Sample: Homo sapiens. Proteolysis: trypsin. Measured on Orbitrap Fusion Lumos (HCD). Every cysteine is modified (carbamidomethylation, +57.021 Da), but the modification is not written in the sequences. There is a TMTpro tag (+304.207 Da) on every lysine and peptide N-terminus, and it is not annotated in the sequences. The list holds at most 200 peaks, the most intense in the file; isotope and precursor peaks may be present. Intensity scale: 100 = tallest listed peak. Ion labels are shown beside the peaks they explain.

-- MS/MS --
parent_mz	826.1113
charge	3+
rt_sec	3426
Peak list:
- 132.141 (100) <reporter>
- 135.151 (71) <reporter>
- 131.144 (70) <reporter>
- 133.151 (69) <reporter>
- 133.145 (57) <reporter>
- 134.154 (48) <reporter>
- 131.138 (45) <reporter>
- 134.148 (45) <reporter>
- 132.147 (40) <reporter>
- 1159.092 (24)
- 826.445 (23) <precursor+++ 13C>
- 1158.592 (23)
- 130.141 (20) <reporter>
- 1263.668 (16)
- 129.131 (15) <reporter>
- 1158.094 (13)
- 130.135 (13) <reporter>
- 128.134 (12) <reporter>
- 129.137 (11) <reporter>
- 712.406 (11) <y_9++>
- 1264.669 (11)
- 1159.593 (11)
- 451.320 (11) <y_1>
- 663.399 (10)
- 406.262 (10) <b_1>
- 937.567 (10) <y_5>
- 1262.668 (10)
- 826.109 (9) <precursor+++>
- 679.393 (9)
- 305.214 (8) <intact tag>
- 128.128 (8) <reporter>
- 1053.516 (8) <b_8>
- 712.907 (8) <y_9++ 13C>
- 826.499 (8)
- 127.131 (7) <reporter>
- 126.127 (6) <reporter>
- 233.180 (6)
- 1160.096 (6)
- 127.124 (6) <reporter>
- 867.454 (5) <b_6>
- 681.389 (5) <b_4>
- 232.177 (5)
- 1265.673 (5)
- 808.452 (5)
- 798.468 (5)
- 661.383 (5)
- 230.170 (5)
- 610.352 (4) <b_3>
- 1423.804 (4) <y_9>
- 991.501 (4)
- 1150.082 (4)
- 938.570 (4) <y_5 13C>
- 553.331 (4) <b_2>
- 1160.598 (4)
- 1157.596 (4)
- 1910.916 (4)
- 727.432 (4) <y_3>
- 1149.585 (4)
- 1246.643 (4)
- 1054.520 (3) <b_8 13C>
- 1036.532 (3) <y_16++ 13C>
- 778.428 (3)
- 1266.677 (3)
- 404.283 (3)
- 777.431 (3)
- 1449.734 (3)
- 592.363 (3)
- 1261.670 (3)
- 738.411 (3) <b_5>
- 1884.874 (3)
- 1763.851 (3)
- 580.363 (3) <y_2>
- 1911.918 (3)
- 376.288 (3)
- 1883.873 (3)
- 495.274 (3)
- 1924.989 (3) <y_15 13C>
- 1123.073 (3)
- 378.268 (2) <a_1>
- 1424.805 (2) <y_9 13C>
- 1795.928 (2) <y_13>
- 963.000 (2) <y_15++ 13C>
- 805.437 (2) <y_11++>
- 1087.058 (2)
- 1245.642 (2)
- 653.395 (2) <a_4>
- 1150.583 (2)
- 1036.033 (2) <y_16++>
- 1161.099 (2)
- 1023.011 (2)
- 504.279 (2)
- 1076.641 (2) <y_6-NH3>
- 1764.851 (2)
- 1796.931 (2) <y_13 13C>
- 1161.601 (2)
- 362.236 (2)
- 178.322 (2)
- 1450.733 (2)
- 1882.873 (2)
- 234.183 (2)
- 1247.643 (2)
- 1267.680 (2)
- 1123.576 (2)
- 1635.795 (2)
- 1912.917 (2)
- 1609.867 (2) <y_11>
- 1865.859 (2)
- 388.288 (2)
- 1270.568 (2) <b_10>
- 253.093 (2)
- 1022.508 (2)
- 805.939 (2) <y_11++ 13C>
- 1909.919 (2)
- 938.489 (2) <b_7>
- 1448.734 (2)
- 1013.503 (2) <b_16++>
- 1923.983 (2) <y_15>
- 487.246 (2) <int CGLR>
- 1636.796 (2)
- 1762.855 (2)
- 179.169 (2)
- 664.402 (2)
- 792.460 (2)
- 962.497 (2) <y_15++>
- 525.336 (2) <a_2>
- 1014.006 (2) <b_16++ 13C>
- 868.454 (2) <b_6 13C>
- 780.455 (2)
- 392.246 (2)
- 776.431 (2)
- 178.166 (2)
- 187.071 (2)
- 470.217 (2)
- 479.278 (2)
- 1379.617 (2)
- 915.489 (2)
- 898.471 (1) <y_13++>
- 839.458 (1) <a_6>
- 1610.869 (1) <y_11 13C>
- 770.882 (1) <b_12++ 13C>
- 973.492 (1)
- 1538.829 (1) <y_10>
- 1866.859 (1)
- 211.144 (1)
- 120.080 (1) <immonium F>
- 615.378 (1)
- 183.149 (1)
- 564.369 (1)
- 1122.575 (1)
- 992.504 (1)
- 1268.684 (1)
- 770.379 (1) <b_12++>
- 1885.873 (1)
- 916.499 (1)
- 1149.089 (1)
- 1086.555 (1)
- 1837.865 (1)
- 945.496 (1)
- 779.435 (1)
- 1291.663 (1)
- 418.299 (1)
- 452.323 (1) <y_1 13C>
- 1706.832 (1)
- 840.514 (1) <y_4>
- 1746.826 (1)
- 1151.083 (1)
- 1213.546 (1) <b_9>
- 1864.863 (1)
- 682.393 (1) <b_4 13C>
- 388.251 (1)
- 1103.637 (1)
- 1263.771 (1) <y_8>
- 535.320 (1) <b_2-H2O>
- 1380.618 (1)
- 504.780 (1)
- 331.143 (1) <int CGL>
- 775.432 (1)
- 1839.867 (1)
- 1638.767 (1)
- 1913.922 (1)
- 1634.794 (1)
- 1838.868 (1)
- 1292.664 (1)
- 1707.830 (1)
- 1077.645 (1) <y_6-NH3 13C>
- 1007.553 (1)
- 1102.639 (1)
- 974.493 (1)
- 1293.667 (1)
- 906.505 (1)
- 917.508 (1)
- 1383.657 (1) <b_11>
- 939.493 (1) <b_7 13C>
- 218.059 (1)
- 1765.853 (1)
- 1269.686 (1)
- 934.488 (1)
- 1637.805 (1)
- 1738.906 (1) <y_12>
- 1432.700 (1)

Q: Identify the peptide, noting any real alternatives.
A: TFGAGEADCGLRPLFEK
Match probability: 99%

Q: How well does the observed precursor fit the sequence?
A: Computed m/z 826.1099, giving +1.8 ppm error.

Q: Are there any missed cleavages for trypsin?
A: None were missed.